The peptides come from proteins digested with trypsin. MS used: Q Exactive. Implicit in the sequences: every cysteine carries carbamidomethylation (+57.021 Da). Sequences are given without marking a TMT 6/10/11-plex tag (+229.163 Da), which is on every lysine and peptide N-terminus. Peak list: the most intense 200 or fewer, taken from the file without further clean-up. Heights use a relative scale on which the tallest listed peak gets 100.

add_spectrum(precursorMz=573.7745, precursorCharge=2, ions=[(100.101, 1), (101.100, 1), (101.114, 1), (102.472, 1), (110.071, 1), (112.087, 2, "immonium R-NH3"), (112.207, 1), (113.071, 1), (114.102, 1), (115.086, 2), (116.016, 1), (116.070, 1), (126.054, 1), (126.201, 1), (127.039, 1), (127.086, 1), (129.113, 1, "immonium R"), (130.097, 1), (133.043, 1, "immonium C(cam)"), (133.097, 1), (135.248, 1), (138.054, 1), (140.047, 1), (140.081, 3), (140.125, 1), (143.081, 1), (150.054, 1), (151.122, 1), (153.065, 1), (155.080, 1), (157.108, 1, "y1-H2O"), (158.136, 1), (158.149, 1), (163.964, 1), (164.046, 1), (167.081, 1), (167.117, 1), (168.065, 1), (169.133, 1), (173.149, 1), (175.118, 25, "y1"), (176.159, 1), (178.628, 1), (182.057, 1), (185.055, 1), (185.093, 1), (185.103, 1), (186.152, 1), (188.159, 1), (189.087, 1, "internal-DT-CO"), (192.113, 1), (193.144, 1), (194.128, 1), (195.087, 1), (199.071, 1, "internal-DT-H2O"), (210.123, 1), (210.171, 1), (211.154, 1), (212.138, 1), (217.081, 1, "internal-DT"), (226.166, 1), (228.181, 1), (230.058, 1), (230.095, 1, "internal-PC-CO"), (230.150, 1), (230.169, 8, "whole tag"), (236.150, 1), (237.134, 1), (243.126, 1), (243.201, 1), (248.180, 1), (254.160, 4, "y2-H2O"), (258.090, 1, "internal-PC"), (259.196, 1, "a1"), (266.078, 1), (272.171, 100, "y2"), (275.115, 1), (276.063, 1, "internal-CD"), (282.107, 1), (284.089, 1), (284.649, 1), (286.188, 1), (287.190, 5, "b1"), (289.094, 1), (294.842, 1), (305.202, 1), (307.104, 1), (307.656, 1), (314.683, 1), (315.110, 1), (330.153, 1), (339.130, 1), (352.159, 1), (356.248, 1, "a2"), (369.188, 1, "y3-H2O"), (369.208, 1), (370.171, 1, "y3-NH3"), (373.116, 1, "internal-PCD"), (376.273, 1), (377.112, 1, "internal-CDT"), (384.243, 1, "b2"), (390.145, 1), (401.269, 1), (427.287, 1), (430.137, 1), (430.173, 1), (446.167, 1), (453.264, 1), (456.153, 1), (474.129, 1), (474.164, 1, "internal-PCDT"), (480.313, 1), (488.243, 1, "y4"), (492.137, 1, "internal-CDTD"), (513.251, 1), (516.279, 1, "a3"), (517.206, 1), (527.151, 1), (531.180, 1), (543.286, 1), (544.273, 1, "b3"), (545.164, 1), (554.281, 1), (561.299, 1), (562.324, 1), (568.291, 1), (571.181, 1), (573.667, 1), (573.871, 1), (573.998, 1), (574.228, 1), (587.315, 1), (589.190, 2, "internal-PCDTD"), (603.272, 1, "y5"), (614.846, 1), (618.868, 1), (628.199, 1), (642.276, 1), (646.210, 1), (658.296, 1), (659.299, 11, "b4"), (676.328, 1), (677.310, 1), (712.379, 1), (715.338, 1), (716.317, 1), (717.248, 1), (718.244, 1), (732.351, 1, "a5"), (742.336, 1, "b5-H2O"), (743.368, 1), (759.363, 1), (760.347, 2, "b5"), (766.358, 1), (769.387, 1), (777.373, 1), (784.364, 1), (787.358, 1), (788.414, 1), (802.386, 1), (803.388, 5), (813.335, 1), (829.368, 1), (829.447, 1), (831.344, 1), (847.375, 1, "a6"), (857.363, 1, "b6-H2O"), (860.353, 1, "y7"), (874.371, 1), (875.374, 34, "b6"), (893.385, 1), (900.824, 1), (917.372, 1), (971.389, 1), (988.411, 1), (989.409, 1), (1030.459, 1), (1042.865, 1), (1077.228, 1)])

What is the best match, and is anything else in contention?
GPCDTDPR
Confidence: 0.99

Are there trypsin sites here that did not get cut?
It has none.